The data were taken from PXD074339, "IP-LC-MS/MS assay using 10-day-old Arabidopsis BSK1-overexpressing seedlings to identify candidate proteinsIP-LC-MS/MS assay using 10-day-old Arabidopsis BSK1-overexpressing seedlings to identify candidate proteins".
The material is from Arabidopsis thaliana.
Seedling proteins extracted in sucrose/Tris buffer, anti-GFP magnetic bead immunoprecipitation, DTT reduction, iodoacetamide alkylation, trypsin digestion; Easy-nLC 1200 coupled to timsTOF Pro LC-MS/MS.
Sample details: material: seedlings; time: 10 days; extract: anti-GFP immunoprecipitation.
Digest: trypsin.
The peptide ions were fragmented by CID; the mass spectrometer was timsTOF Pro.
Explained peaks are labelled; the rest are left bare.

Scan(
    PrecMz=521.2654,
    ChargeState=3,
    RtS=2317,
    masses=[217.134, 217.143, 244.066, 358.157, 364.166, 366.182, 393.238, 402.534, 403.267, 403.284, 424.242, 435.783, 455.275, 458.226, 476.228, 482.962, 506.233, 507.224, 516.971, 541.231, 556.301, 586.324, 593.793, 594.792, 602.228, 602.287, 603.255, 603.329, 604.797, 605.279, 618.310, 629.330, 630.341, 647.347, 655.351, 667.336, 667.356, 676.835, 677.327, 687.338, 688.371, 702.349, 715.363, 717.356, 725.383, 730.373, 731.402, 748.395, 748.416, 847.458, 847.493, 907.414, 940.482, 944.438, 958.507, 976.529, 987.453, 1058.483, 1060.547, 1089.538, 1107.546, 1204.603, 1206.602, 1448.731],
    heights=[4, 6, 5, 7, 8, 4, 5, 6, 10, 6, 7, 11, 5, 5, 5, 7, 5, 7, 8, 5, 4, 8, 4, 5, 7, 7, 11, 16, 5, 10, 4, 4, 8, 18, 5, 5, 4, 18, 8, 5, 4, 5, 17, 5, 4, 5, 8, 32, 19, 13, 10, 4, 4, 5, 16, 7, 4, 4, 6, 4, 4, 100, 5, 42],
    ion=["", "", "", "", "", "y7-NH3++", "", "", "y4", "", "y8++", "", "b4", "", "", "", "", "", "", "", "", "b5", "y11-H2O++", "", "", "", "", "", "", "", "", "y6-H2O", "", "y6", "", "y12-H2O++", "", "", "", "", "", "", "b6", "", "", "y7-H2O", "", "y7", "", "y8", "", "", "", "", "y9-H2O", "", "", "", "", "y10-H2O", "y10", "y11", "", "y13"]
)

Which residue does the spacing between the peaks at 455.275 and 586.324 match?
The interval measures 131.049 and matches methionine (M), residue mass 131.040.

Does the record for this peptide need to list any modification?
None.

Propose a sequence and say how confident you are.
IPFPMEVTDEKGAK (prob. 90%)